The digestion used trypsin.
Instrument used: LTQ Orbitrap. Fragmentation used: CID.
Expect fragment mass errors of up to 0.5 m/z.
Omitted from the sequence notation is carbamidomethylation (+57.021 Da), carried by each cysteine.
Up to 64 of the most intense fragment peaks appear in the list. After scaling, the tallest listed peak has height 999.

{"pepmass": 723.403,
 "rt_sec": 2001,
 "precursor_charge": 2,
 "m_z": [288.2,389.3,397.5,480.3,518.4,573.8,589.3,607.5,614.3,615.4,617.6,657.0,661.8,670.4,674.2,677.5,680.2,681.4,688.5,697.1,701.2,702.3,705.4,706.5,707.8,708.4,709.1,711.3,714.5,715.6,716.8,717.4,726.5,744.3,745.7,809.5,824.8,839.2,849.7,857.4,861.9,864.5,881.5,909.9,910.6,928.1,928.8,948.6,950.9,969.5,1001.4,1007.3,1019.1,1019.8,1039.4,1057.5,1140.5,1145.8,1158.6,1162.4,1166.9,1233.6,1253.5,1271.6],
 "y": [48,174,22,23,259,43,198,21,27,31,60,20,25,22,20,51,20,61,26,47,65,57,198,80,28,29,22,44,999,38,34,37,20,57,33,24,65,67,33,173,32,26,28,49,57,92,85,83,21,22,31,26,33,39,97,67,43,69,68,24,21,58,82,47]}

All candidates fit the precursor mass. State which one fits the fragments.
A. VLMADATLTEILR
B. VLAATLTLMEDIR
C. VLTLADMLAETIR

C, peptide VLTLADMLAETIR. Ion matches (b and y): 8 for A, 8 for B and 16 for C.

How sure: 0.99
Peak annotations: y2 288.2, y3 389.3, y4 518.4, y5 589.3, y8 948.6, y11 1233.6, b7 744.3, b8 857.4, b9 928.8, b10 1057.5, b11 1158.6, b12 1271.6, y9-H2O 1001.4, b5-H2O 480.3, b7-H2O 726.5, b9-H2O 910.6, b10-H2O 1039.4, b11-H2O 1140.5, b12-H2O 1253.5, precursor-H2O²⁺ 714.5